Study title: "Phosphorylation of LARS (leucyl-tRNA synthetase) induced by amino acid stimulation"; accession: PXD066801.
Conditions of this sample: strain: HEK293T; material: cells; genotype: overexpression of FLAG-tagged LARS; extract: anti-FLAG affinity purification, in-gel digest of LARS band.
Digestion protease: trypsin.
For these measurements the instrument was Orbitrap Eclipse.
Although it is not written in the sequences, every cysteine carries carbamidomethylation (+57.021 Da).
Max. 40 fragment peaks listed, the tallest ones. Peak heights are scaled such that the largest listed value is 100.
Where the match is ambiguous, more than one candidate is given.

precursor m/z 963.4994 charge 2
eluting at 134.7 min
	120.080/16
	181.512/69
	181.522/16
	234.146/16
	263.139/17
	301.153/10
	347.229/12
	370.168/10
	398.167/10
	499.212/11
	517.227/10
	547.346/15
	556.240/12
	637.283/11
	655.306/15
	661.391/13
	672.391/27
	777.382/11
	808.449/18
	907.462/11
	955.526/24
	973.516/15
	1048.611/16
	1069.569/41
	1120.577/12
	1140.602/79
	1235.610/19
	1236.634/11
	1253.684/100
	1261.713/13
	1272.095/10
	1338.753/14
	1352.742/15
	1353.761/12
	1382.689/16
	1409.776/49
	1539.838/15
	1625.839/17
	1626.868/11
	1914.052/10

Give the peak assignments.
234.146  y2
347.229  y3
547.346  y5
661.391  y6
808.449  y7
955.526  y8
1069.569  y9
1140.602  y10
1253.684  y11
1352.742  y12
1409.776  y13
1625.839  y15
301.153  b4
517.227  b6
370.168  b5-H2O
499.212  b6-H2O
556.240  b7-H2O
655.306  b8-H2O
120.080  imm. F

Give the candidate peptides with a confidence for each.
#1 AGATSEGVLANFFNSLLSK (99%)

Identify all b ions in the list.
b4 and b6.

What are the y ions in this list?
y2, y3, y5, y6, y7, y8, y9, y10, y11, y12, y13 and y15.